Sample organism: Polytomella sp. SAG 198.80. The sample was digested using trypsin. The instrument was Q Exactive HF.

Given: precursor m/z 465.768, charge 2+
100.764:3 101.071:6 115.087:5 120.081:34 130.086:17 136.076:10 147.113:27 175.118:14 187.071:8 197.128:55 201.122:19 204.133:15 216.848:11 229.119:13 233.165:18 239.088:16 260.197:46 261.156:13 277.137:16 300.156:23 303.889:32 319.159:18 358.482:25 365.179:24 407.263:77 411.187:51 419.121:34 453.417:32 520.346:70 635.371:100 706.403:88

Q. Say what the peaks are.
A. y1 (147.113) | y2 (260.197) | y3 (407.263) | y4 (520.346) | y5 (635.371) | y6 (706.403) | b4 (411.187) | y1-17 (130.086) | a2 (197.128) | internal-AD (187.071) | internal-DI-28 (201.122) | internal-DI (229.119) | internal-IF-28 (233.165) | internal-IF (261.156) | internal-IAD (300.156) | imm(Q) (101.071) | imm(F) (120.081)

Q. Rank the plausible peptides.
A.
1. (pyro)-QIADIFLK - almost certain, 99%

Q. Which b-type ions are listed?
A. b4.

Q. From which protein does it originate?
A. Clp R domain-containing protein (PPAR00522_LOCUS14104, A0A7S0V3A7, Polytomella parva), residues 770 to 777.

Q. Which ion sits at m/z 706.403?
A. The annotation at m/z 706.403 is y6, which stands for the last 6 residues (ADIFLK), charge 1+.

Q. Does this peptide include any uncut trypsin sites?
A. Missed sites: 0.